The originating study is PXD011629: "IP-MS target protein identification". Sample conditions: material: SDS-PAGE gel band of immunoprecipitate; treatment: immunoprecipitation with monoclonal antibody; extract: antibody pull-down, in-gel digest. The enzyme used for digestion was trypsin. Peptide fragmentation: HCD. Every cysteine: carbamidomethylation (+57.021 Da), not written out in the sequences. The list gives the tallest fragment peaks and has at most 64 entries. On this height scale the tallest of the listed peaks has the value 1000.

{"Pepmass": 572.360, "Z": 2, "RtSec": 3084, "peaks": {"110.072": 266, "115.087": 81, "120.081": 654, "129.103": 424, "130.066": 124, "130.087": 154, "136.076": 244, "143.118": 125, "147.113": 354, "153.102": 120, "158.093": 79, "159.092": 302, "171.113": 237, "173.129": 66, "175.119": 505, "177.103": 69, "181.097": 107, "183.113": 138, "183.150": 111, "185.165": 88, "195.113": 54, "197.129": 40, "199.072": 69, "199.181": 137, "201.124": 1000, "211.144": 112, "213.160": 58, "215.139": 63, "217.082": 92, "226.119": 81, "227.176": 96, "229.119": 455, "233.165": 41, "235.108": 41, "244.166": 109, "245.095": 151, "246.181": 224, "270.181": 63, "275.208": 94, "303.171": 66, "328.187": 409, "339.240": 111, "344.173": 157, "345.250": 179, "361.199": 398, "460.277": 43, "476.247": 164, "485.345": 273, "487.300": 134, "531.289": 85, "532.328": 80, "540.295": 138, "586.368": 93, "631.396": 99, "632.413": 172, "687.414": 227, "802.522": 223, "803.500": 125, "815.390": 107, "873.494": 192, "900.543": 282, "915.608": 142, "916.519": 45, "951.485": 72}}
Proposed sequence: DILGIFPIKK 99%
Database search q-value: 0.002
Peak annotations: 120.08 Imm-F, 129.10 y1-H2O, 130.09 y1-NH3, 147.11 y1, 201.12 a2, 229.12 b2, 275.21 y2, 339.24 internal-PIK, 485.35 y4, 632.41 y5, 802.52 y7, 915.61 y8